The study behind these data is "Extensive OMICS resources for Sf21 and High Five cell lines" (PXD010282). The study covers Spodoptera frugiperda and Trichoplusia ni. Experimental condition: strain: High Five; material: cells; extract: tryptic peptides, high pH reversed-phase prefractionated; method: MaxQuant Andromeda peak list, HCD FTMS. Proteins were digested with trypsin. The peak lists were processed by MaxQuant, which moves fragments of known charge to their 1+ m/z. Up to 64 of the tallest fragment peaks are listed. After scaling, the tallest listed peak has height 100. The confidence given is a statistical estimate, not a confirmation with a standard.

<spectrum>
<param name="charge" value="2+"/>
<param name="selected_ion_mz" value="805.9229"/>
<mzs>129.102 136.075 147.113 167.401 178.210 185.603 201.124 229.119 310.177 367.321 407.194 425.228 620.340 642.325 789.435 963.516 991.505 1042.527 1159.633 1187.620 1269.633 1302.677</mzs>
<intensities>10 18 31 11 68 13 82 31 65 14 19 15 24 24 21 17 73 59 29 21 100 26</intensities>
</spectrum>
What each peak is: 129.102: y1-H2O+ | 136.075: imm Y | 147.113: y1+ | 201.124: a2+ | 229.119: b2+ | 310.177: y2+ | 407.194: y3-NH3+ | 620.340: y5+ | 963.516: a9+ | 991.505: b9+ | 1042.527: y9+ | 1159.633: a11+ | 1187.620: b11+ | 1269.633: y11+
Putative peptide: DLLNLEGTIPVNYK with a sodium ion in place of a proton (+21.982 Da); the site is not settled
Confidence: 0.90
Observed mass: 1609.831 Da